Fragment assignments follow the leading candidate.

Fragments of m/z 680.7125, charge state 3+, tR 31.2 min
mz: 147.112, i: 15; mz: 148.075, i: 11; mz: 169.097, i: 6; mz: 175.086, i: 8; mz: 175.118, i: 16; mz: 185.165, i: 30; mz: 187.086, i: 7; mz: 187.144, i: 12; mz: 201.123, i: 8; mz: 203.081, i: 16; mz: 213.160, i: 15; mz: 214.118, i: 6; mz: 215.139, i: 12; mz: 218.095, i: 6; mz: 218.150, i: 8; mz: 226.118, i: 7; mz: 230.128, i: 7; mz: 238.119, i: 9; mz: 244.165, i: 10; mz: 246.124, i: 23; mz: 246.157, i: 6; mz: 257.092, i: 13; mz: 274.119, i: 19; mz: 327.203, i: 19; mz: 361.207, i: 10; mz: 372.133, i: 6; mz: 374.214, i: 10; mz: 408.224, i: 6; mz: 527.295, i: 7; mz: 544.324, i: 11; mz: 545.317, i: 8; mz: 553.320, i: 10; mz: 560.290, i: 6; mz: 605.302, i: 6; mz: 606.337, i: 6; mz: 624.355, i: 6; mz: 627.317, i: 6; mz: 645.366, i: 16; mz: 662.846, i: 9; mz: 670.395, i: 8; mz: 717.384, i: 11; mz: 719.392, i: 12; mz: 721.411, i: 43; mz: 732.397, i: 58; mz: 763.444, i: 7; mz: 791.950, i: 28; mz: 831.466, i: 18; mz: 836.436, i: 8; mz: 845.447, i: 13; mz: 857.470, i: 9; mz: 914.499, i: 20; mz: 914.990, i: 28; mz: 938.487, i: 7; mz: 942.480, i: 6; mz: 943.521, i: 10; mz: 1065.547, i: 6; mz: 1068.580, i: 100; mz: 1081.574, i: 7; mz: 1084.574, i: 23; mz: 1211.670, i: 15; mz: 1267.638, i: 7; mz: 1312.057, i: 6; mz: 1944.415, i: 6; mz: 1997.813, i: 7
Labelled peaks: 147.112: y1; 218.150: y2; 1211.670: y12; 606.337: y12++; 670.395: y13++; 763.444: y15++; 791.950: y16++; 857.470: y17++; 914.499: y18++; 213.160: b2; 327.203: b3; 201.123: y2-NH3; 185.165: a2; 214.118: int(AAA)
Possible identities:
* VLNMGSVKPIDRDAIAAAAK, 0.90
Elemental formula: C88H154N26O27S
Error: -2.0 ppm
Explained intensity: 22%
Backbone bonds with an ion: 8 of 19
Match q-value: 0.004
From protein: Transketolase, pyridine binding domain protein (HMP0721_1322, E6MH37)
Neutral mass: 2039.116 Da
Residues whose order the peaks leave open: V1-L2, S6-V7, P9-A18

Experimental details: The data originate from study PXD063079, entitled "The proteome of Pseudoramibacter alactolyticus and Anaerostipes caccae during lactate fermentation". Organisms in this study: Anaerostipes caccae and Pseudoramibacter alactolyticus. Proteolysis: trypsin. Mass spectrometer: Q Exactive. Fragmentation method: HCD.